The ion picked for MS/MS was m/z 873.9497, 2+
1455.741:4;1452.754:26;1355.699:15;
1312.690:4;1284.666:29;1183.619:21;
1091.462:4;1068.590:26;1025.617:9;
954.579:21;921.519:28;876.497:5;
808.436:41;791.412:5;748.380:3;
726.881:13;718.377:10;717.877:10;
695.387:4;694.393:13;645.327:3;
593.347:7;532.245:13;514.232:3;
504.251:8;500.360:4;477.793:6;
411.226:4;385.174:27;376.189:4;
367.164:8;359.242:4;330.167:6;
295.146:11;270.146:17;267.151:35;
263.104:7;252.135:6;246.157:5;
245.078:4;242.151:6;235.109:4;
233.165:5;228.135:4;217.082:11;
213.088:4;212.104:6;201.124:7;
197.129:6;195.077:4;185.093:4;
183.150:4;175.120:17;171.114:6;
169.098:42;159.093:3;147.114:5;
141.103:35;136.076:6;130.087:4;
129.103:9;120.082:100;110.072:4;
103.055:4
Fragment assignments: y1+ +R 175.120, y2+ +A 246.157, y3+ +L 359.242, y5+ +SF 593.347, y6+ +T 694.393, y7+ +N 808.436, y8+ +I 921.519, y9+ +F 1068.590, y10+ +D 1183.619, y11+ +T 1284.666, y12+ +A 1355.699, y13+ +P 1452.754, y13++ 726.881, b2+ +FF 295.146, y7-NH3+ 791.412, y13-H2O++ 717.877, a2+ 267.151, internal PA-CO 141.103, internal PA 169.098, internal TD 217.082, internal IN 228.135, internal SF 235.109, internal PAT-H2O 252.135, internal DF 263.104, internal PAT 270.146, internal DFI 376.189, internal PATD 385.174, internal PATDF 532.245, internal PATDFI 645.327, imm. F 120.082, y13-H2O++ isotope 718.377
ID: FFPATDFINTSFLAR
Reliability: confident
Modified residues: none
Chemical formula: C84H119N19O22
Precursor error: +4.1 ppm
Share of listed intensity explained: 76%
Protein's organism: Candida albicans
Precursor neutral mass: 1745.885 Da
Order taken from the database: S11-F12

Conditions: Origin (species): Candida albicans. Sample details: material: isolated mitochondria; extract: FASP trypsin digest. Peptides were produced with trypsin as the protease. The fragmentation method was HCD, and the measurements were made on LTQ Orbitrap Elite.